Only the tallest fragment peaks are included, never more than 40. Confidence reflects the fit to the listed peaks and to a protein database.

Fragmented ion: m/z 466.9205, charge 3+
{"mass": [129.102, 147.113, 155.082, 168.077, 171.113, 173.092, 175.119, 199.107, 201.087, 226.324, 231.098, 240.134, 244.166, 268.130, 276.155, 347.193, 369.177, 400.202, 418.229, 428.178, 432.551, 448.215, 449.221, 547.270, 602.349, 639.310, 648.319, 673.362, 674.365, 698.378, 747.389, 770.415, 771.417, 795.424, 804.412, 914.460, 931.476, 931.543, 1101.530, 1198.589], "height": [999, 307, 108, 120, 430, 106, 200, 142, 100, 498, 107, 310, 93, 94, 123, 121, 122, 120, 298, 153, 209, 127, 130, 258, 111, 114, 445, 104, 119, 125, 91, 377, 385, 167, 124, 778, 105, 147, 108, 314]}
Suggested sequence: AEEKEPLTEKPK [very likely]
Mods: none | Calculated mass: 1397.7402 Da | Explained intensity: 19% | Backbone bonds with an ion: 4 of 11 | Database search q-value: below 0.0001 | Taxon: Rattus norvegicus | Residues whose order the peaks leave open: A1-E2, E3-L7, T8-K10
Peak labels:
129.102  y(1)-H2O+
147.113  y(1)+
173.092  a(2)+
201.087  b(2)+
244.166  y(2)+
602.349  y(5)+
Looks chimeric with: QGVTEAAEK (2+, m/z 466.74): y(2)+ 276.155, y(3)+ 347.193, y(4)+ 418.229, y(5)+ 547.270, y(6)+ 648.319, y(7)+ 747.389, y(8)+ 804.412

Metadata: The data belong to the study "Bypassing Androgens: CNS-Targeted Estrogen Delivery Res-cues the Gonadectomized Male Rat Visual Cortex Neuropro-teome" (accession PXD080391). Species: Rattus norvegicus. Sample details: strain: Brown Norway; material: visual cortex; treatment: orchiectomy. Proteolysis: trypsin. What were the spectra measured on? Orbitrap Exploris 480.